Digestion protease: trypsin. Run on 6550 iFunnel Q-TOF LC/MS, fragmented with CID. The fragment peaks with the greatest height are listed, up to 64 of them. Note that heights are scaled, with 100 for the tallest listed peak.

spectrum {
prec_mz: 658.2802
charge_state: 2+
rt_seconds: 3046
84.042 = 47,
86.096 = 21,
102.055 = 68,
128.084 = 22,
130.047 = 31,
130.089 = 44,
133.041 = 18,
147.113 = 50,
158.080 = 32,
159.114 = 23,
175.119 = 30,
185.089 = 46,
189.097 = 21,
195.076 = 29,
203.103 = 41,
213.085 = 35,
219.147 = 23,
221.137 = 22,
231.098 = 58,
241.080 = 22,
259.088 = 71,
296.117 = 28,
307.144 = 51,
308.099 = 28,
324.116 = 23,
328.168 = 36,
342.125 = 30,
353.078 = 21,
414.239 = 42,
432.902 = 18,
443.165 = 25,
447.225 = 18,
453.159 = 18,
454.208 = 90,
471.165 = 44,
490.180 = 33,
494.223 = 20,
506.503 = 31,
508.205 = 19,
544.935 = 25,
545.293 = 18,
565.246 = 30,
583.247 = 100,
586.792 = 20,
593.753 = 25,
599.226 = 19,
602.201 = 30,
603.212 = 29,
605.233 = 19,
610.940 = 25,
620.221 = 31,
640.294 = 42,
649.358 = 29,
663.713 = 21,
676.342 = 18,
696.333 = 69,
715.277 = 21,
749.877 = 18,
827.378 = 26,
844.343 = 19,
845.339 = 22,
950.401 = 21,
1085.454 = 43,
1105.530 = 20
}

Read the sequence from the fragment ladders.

For precursor m/z 658.2802 and charge 2+: neutral mass 1314.546 Da.

y ions: C-terminus first, starting mass water plus a proton (19.018):
y1 147.113: +128.095 = K
y2 307.144: +160.031 = C(+57.02)
y3 454.208: +147.064 = F
y4 583.247: +129.039 = E
y5 696.333: +113.086 = L/I
y6 827.378: +131.045 = M
y8 1085.454: +258.076 = a mass that would fit E + E
End of the y ladder to MH+: 230.10 = a gap that fits E + T, or M + V (order open)

b ladder (N-terminus first), start = proton (1.007):
b2 231.098: +230.091 = a gap that fits E + T, or M + V (order open)
b(n) 620.221: +389.123 = a gap (residues unknown)

So far the sequence reads [gap 230.091][gap 258.076]MLEFC[Carbamidomethyl]K, with masses in place of the unread parts. Leu and Ile weigh the same, so both are written L.

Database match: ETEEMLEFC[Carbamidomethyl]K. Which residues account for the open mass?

- ET: calculated 230.090, observed 230.091
- EE: calculated 258.085, observed 258.076
Its calculated mass is 1314.547 Da, and the precursor gives 1314.546.

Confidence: 0.99
Annotation:
immonium L/I	86.10
a1	102.06
y1-17	130.09
immonium C(cam)	133.04
y1	147.11
a2	203.10
b2-18	213.09
b2	231.10
y2	307.14
b3-18	342.13
y3	454.21
b4-18	471.17
y4-18	565.25
y4	583.25
y9^2	593.75
b5-18	602.20
b5	620.22
y5	696.33
y6	827.38
b7-18	844.34
y8	1085.45